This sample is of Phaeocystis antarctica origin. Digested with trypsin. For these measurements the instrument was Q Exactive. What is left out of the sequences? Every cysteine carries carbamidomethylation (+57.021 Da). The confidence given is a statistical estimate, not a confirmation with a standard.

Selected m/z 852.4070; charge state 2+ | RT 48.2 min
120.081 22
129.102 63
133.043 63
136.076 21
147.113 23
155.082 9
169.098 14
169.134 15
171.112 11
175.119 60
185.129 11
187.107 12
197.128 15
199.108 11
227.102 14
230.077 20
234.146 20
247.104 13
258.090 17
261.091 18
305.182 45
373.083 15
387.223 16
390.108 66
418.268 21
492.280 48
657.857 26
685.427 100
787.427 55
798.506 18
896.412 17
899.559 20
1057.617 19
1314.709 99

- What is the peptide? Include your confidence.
  * NDCPCGTTIGPIIASK, probability 0.99

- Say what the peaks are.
  685.427: y7
1314.709: y13
390.108: b3
129.102: y1-H2O
133.043: imm(C(cam))
305.182: y3
657.857: y13^2
147.113: y1
418.268: y4
899.559: y9
230.077: b2
234.146: y2
1057.617: y11
798.506: y8
258.090: int. CP
373.083: b3-NH3
171.112: int. IG
185.129: int. IA
155.082: int. GP

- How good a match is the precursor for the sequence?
  From the calculated m/z, 852.4082, an error of -1.4 ppm follows.

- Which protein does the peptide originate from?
  aspartyl aminopeptidase (PANT1444_LOCUS6886, A0A7S0EEH5), residues 230 to 245.

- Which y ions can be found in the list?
  y1, y2, y3, y4, y7, y8, y9, y11 and y13.

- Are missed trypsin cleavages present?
  No missed sites.